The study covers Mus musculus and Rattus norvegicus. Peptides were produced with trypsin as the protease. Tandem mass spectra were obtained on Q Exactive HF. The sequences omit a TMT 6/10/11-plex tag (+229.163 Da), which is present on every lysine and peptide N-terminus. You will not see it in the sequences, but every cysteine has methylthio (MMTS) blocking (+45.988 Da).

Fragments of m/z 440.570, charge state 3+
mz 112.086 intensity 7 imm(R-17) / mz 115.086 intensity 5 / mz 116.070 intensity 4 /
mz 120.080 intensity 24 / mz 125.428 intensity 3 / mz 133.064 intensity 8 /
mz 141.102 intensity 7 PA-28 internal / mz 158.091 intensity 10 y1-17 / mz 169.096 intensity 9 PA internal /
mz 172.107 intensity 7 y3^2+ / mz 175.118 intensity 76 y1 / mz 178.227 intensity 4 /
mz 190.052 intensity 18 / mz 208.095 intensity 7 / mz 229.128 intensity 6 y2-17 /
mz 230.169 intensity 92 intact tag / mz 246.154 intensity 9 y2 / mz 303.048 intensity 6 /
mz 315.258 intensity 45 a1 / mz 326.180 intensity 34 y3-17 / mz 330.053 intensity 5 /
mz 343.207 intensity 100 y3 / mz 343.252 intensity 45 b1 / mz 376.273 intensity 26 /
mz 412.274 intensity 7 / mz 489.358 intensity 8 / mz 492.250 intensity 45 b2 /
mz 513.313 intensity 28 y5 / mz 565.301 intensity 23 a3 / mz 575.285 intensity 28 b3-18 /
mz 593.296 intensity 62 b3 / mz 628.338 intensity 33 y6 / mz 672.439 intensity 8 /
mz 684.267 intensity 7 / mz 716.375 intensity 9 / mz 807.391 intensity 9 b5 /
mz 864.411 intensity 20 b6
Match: ICTVDGIPAR (99%)
Calculated mass: 1318.6940 Da; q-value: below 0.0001